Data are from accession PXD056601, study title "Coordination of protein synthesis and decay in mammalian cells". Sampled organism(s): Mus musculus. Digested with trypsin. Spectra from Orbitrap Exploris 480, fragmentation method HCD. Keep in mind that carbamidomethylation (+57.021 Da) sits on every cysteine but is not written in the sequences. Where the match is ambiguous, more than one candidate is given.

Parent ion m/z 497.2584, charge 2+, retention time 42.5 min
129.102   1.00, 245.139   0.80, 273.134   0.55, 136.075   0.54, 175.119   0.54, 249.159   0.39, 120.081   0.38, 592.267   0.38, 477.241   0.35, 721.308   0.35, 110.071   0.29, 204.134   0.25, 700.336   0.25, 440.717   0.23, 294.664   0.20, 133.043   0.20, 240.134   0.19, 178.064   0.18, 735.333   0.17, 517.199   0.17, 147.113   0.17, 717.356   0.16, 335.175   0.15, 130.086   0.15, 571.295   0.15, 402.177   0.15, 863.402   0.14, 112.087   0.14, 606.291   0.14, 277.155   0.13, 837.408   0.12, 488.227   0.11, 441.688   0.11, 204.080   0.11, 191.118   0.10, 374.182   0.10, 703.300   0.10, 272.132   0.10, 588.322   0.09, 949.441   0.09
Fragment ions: 175.119 (y1), 588.322 (y5), 294.664 (y5++), 440.717 (y7++), 277.155 (b2), 571.295 (y5-NH3), 700.336 (y6-NH3), 863.402 (y7-NH3), 249.159 (a2), 112.087 (Imm-R-NH3), 136.075 (Imm-Y)
Proposed peptides: {"LYEAGERR": "near certain"}
PTMs: none
Chemical formula: C42H68N14O14
Calculated mass: 992.5039 Da
Error: -1.7 ppm
Share of listed intensity explained: 28%
Backbone bonds with an ion: 4 of 7
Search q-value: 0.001
From protein: Annexin A1 (Anxa1, P10107)
Residues: 206-213
Taxon: Mus musculus
Neutral mass: 992.502 Da